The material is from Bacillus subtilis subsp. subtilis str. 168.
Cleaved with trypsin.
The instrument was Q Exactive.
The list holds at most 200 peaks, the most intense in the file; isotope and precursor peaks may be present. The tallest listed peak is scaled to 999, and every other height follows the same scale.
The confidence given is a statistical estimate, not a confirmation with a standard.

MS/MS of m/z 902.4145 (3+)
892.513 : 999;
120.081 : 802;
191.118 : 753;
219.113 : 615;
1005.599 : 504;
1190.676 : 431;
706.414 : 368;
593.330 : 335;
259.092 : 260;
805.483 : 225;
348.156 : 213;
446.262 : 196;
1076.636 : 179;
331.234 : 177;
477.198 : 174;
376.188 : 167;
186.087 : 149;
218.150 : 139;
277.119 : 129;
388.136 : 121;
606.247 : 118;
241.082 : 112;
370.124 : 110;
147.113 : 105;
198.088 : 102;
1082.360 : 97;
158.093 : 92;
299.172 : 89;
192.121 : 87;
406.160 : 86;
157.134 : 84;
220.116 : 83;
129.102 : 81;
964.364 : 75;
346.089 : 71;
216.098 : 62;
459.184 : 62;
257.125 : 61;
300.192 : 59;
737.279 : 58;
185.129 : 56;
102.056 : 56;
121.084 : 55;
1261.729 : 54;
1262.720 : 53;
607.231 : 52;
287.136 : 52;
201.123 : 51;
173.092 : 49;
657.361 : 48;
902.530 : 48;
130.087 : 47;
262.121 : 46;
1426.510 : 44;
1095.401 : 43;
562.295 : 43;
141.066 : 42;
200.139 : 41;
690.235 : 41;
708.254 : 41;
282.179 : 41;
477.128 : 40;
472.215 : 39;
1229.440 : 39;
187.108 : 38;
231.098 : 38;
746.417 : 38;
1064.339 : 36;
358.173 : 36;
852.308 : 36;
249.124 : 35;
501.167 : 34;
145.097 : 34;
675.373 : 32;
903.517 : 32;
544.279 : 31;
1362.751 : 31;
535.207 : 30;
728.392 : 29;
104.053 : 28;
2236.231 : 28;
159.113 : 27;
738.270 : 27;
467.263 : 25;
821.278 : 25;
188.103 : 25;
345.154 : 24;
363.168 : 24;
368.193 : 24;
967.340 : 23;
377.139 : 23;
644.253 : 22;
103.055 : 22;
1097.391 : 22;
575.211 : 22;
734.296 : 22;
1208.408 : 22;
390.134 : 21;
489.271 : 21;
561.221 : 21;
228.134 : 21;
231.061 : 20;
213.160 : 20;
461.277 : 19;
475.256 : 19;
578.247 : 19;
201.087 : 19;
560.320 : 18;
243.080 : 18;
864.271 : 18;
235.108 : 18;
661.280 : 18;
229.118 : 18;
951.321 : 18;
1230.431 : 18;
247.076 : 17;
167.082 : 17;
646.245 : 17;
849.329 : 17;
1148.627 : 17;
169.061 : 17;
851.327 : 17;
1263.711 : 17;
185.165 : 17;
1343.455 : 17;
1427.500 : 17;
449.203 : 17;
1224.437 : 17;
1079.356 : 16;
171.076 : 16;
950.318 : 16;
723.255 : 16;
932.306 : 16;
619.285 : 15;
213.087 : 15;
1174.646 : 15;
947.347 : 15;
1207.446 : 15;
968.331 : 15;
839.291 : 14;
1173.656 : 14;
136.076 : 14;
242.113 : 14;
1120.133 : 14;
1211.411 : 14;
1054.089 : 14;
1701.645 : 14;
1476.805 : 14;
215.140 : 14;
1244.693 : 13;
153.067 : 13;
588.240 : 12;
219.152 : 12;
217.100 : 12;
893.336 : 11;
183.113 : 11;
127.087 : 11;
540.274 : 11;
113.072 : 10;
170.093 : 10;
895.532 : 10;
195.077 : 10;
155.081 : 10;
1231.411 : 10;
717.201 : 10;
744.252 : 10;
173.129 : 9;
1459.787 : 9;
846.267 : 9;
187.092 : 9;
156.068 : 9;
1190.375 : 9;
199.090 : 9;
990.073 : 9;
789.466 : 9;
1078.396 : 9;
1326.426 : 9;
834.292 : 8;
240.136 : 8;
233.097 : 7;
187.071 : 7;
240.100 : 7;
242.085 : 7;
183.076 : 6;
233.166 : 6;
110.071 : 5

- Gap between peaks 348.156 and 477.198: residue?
  Observed difference: 129.042. Matching residue: glutamate (E). Residue mass: 129.043.

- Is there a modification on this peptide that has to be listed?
  No, none to report.

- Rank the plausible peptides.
  AFEEEMDDDFNTANAISVLFDLAK (99%)

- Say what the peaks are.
  y(1) (147.113); y(2) (218.150); y(3) (331.234); y(4) (446.262); y(5) (593.330); y(6) (706.414); y(7) (805.483); y(8) (892.513); y(9) (1005.599); y(10) (1076.636); y(11) (1190.676); y(13) (1362.751); y(14) (1476.805); b(2) (219.113); b(3) (348.156); b(4) (477.198); b(5) (606.247); b(6) (737.279); b(7) (852.308); b(8) (967.340); b(9) (1082.360); b(10) (1229.440); y(1)-H2O (129.102); y(1)-NH3 (130.087); y(2)-H2O (200.139); y(2)-NH3 (201.123); y(11)-NH3 (1173.656); y(12)-NH3 (1244.693); y(14)-NH3 (1459.787); b(4)-H2O (459.184); b(7)-H2O (834.292); b(10)-H2O (1211.411); b(12)-H2O (1426.510); a(2) (191.118); a(4) (449.203); a(5) (578.247); internal TA-CO (145.097); internal TA-H2O (155.081); internal AI-CO (157.134); internal AN-CO (158.093); internal SV-CO (159.113); internal TA (173.092); internal AI (185.129); internal VL-CO (185.165); internal AN (186.087); internal SV (187.108); internal NT-CO (188.103); internal NT-H2O (198.088); internal VL (213.160); internal NT (216.098); internal DL (229.118); internal DD (231.061); internal EE-CO (231.098); internal EE-H2O (241.082); internal MD (247.076); internal FE-CO (249.124); internal ANA (257.125); internal EE (259.092); internal FN (262.121); internal FE (277.119); internal ISV-H2O (282.179); internal NTA (287.136); internal NAI (299.172); internal ISV (300.192); internal FNT-H2O (345.154); internal DDD (346.089); internal TANA (358.173); internal FNT (363.168); internal EEE-H2O (370.124); internal LFD (376.188); internal EEE (388.136); internal EEM (390.134); internal FEE (406.160); internal VLFD (475.256); internal MDDD (477.128); internal LFDL (489.271); internal FEEE (535.207); Imm-E (102.056); Imm-M (104.053); Imm-F (120.081); Imm-F M+1 (121.084); internal AN M+1 (187.092); a(2) M+1 (192.121); internal NT-H2O M+1 (199.090); internal NT M+1 (217.100); y(2) M+1 (219.152); b(2) M+1 (220.116); internal EE-H2O M+1 (242.085)

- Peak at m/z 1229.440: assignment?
  Peak at m/z 1229.440, assigned b(10): the first 10 residues (AFEEEMDDDF), charge 1+.

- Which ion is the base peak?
  You are looking at y(8) at m/z 892.513, which corresponds to the last 8 residues (SVLFDLAK), charge 1+.

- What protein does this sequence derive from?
  Cysteine--tRNA ligase (cysS, Q06752), residues 353 to 376.